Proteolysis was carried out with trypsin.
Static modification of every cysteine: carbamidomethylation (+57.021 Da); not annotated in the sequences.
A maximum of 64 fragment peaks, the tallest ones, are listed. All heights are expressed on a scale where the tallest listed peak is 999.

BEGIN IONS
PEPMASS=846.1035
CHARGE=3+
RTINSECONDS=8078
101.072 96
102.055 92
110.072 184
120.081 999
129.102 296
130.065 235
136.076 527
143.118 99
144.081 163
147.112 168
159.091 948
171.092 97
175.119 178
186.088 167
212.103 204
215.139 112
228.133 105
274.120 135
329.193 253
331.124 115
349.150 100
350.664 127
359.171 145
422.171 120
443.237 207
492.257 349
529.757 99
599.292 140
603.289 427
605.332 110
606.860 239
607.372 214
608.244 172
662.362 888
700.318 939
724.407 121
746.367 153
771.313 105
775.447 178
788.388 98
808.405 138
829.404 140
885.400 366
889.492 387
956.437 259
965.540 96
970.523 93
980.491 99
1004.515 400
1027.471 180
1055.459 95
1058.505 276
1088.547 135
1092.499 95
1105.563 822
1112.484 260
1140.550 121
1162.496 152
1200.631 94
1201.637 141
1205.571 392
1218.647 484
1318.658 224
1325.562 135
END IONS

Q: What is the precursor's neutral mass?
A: 2535.289 Da. Working: subtract the proton mass 1.00728 from the m/z, then multiply by 3.

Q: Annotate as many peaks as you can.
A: 175.119 y1 +R, 329.193 y3 +GP, 492.257 y4 +Y, 662.362 y6 +GI, 775.447 y7 +L, 889.492 y8 +N, 1004.515 y9 +D, 1105.563 y10 +T, 1218.647 y11 +L, 186.088 b2 +GQ, 349.150 b3 +Y, 599.292 b5 +IH, 746.367 b6 +F, 1058.505 b9 +TPN, 529.757 b9++, 1205.571 b10 +F, 603.289 b10++, 1318.658 b11 +L, 1200.631 y11-H2O, 829.404 b7-H2O, 212.103 internal PN, 215.139 internal LT, 228.133 internal NL, 331.124 internal TDN, 359.171 internal PNF, 101.072 immonium Q, 110.072 immonium H, 120.081 immonium F, 136.076 immonium Y

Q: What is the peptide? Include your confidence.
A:
1) GQYIHFTPNFLLTDNLGIYGPR | 0.99

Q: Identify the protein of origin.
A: Chloride channel accessory 3B (Clca3b, E9PUL3), residues 128 to 149.